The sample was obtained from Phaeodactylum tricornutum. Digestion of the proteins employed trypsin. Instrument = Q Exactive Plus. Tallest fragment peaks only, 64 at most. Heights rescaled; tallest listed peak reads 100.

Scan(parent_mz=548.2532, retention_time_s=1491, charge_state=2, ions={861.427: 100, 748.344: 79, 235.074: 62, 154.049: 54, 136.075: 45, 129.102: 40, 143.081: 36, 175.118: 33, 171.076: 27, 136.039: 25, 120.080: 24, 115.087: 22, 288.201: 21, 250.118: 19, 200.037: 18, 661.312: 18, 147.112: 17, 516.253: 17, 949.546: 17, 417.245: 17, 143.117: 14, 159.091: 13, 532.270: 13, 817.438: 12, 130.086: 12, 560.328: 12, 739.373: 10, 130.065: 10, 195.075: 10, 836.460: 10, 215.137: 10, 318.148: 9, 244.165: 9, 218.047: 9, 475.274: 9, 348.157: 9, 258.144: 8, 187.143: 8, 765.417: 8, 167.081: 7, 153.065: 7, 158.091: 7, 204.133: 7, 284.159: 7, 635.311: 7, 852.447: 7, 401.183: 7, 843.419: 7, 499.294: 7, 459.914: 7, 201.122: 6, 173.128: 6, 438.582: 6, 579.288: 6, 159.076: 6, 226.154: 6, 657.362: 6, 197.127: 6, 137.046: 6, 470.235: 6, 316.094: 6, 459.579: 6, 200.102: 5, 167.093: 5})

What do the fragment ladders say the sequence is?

The uncharged mass of the precursor at m/z 548.2532 (2+) is 1094.492 Da.

The y-ion series, read from the C-terminus, with a start of 19.018 (water plus a proton):
y1 175.118: +156.100 = R
y2 288.201: +113.083 = L/I
y3 417.245: +129.044 = E
y4 532.270: +115.025 = D
y5 661.312: +129.042 = E
y6 748.344: +87.032 = S
y7 861.427: +113.083 = L/I
From the last y ion up to MH+: 234.07 = a gap that fits M(+15.99) + S (order open)

We read the b series from the N-terminus, starting from a proton (1.007):
b2 235.074: +234.067 = a gap that fits M(+15.99) + S (order open)
b3 348.157: +113.083 = L/I

What the steps support is [234.067 Da]LSEDELR; they leave the rest open. L = Leu or Ile.

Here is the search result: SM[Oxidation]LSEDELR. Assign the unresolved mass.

The gap of 234.067 is SM[Oxidation], calculated 234.067.
Its calculated mass is 1094.491 Da, and the precursor gives 1094.492.

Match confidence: confident, 99%
Marked peaks:
mz,ion
861.427,y7+
748.344,y6+
235.074,b2+
175.118,y1+
171.076,b2-CH4SO+
288.201,y2+
661.312,y5+
516.253,parent-CH4SO++
417.245,y3+
532.270,y4+
348.157,b3+
158.091,y1-NH3+
284.159,b3-CH4SO+
843.419,y7-H2O+